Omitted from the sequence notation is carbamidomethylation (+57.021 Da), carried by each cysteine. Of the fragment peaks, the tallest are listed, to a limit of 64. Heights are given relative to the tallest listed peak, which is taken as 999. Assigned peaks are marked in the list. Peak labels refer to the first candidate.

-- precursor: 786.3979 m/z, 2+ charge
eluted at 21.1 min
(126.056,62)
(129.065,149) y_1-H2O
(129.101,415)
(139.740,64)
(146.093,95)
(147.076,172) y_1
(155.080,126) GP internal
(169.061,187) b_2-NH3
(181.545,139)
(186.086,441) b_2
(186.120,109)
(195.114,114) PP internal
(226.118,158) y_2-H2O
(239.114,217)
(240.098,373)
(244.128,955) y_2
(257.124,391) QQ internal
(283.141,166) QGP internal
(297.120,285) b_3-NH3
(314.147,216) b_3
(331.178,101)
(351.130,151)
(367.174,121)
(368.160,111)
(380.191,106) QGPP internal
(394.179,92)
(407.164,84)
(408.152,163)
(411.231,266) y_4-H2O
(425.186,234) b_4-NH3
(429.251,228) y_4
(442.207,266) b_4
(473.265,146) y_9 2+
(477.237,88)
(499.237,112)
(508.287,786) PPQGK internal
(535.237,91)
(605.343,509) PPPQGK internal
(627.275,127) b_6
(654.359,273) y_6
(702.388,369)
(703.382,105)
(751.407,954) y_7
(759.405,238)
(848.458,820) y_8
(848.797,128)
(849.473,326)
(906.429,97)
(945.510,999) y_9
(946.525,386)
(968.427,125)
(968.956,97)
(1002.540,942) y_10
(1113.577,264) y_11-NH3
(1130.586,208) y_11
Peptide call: GQQQQGPPPPQGKPQ [firm, 99%]
Modified residues: none
Theoretical neutral mass: 1570.7852 Da
Precursor mass error: -2.5 ppm
Cleavages seen: 11 of 14
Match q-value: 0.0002
Protein's organism: Homo sapiens
Observed mass: 1570.781 Da

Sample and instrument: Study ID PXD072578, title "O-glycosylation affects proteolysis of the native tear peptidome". Source species: Homo sapiens. Sample details: material: tear fluid; extract: endogenous peptides (10 kDa filtrate). The workflow contained no protease digestion step. These are HCD spectra acquired on Orbitrap Eclipse.